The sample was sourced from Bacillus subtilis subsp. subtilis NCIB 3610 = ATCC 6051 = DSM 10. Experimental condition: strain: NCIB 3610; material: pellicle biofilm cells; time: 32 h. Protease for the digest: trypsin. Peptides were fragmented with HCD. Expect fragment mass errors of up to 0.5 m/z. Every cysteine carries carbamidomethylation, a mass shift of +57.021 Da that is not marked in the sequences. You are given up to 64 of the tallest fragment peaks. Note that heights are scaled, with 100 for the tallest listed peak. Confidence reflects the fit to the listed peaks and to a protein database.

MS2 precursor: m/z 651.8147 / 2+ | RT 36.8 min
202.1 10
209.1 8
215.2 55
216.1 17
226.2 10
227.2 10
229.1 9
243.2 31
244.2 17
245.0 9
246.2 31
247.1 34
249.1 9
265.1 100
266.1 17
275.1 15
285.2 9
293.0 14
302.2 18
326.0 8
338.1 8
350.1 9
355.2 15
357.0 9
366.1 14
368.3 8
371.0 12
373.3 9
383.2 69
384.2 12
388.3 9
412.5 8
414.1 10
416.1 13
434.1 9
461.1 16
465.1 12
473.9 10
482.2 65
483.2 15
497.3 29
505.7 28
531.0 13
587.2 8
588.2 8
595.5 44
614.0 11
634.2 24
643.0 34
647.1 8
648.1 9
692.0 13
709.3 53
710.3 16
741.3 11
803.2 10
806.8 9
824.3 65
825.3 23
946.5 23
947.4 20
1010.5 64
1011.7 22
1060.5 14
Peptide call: EYWDNLVHAR (0.99)
Chemical formula: C59H83N17O17; Monoisotopic mass: 1301.6153 Da; Precursor error: -0.3 ppm; Bonds covered: 7 of 9; Protein match: Polyketide synthase PksL (pksL, Q05470); Position in protein: 2893-2902; Organism: Bacillus subtilis; Precursor neutral mass: 1301.615 Da
Assignments: 229.1 (y2-NH3); 246.2 (y2); 265.1 (a2); 275.1 (b2-H2O); 293.0 (b2); 355.2 (y6^2+); 383.2 (y3); 384.2 (y3 iso1); 461.1 (b3-H2O); 482.2 (y4); 483.2 (y4 iso1); 505.7 (y8^2+); 595.5 (y5); 643.0 (prec-H2O^2+); 709.3 (y6); 710.3 (y6 iso1); 803.2 (b6-H2O); 824.3 (y7); 825.3 (y7 iso1); 1010.5 (y8); 1011.7 (y8 iso1)